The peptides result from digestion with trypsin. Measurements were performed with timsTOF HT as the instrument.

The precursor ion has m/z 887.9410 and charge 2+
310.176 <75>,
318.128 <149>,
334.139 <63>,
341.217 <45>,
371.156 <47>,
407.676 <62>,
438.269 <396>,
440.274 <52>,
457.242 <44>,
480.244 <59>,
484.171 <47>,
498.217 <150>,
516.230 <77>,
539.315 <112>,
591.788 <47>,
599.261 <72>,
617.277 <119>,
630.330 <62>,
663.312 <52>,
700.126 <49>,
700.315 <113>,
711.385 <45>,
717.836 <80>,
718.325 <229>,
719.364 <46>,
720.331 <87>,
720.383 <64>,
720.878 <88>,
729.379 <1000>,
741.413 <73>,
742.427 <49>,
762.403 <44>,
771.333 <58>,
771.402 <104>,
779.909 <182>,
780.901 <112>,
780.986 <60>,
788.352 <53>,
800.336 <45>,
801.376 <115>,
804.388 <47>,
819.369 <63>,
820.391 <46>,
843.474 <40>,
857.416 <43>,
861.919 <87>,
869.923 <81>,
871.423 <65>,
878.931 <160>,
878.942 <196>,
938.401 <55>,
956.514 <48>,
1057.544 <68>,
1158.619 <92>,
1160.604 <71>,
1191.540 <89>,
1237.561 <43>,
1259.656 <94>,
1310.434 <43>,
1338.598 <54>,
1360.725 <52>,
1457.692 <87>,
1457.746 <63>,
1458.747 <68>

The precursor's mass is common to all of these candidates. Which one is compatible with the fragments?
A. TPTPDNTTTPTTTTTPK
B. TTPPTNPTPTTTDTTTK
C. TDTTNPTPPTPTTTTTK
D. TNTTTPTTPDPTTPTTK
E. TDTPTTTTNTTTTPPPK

Select E (TDTPTTTTNTTTTPPPK). The matched b and y ions number 0 for A, 0 for B, 4 for C, 1 for D and 17 for E.

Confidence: confident
Peak labels:
318.128: b3
341.217: y3
438.269: y4
498.217: b5-H2O
516.230: b5
539.315: y5
599.261: b6-H2O
617.277: b6
630.330: y12++
700.315: b7-H2O
718.325: b7
720.383: y14-H2O++
720.878: y14-NH3++
729.379: y14++
741.413: y7
771.402: y15-NH3++
779.909: y15++
801.376: b8-H2O
819.369: b8
878.931: p-H2O++
956.514: y9
1057.544: y10
1158.619: y11
1259.656: y12
1457.746: y14
1458.747: y14 isotope